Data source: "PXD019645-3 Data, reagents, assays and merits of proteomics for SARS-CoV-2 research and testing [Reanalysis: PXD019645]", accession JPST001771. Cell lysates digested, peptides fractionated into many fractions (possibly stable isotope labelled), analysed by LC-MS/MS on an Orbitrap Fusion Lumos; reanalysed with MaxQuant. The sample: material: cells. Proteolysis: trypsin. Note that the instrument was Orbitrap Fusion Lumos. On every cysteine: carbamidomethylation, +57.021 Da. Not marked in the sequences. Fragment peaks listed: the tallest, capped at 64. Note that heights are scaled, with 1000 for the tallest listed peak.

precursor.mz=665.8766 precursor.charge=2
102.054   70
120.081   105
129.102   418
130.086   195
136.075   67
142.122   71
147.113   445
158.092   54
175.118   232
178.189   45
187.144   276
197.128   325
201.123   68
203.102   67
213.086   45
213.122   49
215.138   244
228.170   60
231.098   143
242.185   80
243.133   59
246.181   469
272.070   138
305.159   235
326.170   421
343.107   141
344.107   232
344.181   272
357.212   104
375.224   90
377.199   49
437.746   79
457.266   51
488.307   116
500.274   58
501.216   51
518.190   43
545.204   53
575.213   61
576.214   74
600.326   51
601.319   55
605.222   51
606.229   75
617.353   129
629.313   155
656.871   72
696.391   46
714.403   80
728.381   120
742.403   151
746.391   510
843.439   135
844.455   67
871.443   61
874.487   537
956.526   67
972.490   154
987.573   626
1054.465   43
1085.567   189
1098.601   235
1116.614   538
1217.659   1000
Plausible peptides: {"ITELKEEIEVK": "99%"}
Monoisotopic mass: 1329.7391 Da
Bond coverage: 10 of 10
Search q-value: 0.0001
Measured neutral mass: 1329.739 Da
Order taken from the database: none
Assigned peaks: y1 at 147.113 | y2 at 246.181 | y3 at 375.224 | y4 at 488.307 | y5 at 617.353 | y6 at 746.391 | y7 at 874.487 | y7(2+) at 437.746 | y8 at 987.573 | y9 at 1116.614 | y10 at 1217.659 | b2 at 215.138 | b3 at 344.181 | b4 at 457.266 | b6 at 714.403 | b7 at 843.439 | b8 at 956.526 | b9 at 1085.567 | y1-H2O at 129.102 | y1-NH3 at 130.086 | y2-H2O at 228.170 | y3-H2O at 357.212 | y5-NH3 at 600.326 | y6-H2O at 728.381 | y9-H2O at 1098.601 | b2-H2O at 197.128 | b3-H2O at 326.170 | b6-H2O at 696.391 | a2 at 187.144 | prec-H2O(2+) at 656.871 | int. TE-CO at 203.102 | int. TE-H2O at 213.086 | int. TE at 231.098 | int. LK at 242.185 | int. EL at 243.133 | int. ELKE at 500.274 | int. EEIE at 501.216 | imm E at 102.054